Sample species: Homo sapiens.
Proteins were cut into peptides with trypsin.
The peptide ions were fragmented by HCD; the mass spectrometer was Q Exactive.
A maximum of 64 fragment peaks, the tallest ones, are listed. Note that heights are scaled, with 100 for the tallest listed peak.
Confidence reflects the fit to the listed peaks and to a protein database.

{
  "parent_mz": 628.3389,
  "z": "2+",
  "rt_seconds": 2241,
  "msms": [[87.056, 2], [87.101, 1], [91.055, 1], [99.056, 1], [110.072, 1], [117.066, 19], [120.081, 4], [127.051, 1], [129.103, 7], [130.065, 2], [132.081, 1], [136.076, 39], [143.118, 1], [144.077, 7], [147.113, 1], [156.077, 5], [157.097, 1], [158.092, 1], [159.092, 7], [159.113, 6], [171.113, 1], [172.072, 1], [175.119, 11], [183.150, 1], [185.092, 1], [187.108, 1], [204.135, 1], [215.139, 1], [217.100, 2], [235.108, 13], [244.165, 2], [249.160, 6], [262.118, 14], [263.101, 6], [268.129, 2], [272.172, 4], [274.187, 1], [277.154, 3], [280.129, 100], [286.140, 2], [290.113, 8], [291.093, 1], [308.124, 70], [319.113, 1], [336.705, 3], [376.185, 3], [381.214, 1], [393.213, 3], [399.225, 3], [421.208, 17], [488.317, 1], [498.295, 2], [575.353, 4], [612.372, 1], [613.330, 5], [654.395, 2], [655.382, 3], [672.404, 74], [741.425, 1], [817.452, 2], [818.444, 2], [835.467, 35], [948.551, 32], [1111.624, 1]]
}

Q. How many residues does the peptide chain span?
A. It contains 10 residues.

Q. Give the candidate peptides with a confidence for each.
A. [Carbamidomethyl]-SYLYPSTLVR
ID confidence: 0.85

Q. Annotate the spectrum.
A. 175.12 = y1 | 274.19 = y2 | 488.32 = y4 | 575.35 = y5 | 672.40 = y6 | 336.71 = y6(2+) | 835.47 = y7 | 948.55 = y8 | 1111.62 = y9 | 308.12 = b2 | 421.21 = b3 | 158.09 = y1-NH3 | 654.40 = y6-H2O | 655.38 = y6-NH3 | 817.45 = y7-H2O | 818.44 = y7-NH3 | 290.11 = b2-H2O | 117.07 = a1 | 280.13 = a2 | 393.21 = a3 | 157.10 = internal PS-CO | 185.09 = internal PS | 215.14 = internal TL | 249.16 = internal YL-CO | 268.13 = internal PST-H2O | 277.15 = internal YL | 286.14 = internal PST | 399.23 = internal PSTL | 498.30 = internal PSTLV | 136.08 = imm Y

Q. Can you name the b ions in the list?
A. b2 and b3.

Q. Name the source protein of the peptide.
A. Kinesin-like protein KIF11 (KIF11, P52732), residues 931 to 940.

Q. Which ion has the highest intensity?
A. The identity of the m/z 280.129 peak is a2: the first 2 residues (SY), charge 1+, minus CO.

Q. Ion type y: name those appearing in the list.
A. y1, y2, y4, y5, y6, y7, y8 and y9.